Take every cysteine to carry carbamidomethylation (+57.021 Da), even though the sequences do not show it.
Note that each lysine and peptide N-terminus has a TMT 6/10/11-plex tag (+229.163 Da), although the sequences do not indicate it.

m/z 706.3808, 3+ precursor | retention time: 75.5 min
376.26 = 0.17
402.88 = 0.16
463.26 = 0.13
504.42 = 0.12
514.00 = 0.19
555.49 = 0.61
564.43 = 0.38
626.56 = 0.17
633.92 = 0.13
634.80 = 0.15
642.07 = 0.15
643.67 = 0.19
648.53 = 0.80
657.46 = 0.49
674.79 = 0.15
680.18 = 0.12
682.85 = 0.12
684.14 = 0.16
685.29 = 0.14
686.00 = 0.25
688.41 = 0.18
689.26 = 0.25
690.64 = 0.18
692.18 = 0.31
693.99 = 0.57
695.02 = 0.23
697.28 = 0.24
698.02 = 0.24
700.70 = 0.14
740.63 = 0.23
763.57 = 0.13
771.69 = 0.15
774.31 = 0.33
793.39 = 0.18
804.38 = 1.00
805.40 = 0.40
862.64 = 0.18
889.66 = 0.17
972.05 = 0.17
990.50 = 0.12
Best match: DHLGFQVTWPDESK 0.90
PTMs: only the fixed ones; Molecular formula: C91[13C]8H147N21[15N]2O28; Error: +9.9 ppm; Cleavages seen: 6 of 13; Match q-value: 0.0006; Species: Homo sapiens; Observed mass: 2116.121 Da; Residues whose order the peaks leave open: D1-V7, P10-D11
Peaks accounted for:
  376.26 y1
  402.88 y5²⁺
  463.26 y2
  514.00 b7²⁺
  555.49 b8-H2O²⁺
  564.43 b8²⁺
  648.53 b9-H2O²⁺
  657.46 b9²⁺
  700.70 precursor-H2O³⁺
  763.57 b11²⁺
  804.38 y5
  805.40 y5 isotope
  862.64 b13-H2O²⁺
  990.50 y6

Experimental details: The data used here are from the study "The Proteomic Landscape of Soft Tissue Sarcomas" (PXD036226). The specimen is from Homo sapiens. Conditions of this sample: material: formalin-fixed paraffin-embedded tumour tissue; clinical group: soft tissue sarcoma; mixed: 10 sarcoma patient samples plus pooled reference; fraction: high-pH fraction 05. Protein digestion was performed with trypsin. Instrument and fragmentation method: Orbitrap Fusion Lumos, CID. Fragments were measured at unit resolution, so match them within 0.5 m/z.